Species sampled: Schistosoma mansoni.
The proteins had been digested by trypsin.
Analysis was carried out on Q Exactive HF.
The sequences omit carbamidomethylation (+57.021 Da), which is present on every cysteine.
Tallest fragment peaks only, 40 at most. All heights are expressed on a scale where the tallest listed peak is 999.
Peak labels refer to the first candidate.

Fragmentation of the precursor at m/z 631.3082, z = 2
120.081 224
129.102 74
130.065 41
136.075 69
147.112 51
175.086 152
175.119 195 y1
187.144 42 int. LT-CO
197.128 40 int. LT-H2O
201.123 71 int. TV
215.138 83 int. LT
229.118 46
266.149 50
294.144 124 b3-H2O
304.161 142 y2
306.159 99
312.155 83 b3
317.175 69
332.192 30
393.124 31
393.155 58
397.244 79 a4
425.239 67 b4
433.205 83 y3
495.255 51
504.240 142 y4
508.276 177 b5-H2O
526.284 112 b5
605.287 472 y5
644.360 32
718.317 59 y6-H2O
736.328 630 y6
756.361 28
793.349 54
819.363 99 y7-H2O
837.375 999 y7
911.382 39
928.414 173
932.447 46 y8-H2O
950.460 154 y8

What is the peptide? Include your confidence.
[Gln->pyro-Glu]-QTVLTMTAEER
Probability correct: 99%

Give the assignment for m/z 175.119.
The peak at m/z 175.119 is the ion y1, which here means the last residue (R), charge 1+.

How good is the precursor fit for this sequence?
Computed m/z 631.3083, giving -0.1 ppm error.

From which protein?
UV excision repair protein RAD23 (Rad23, A9CBJ4), residues 300 to 310.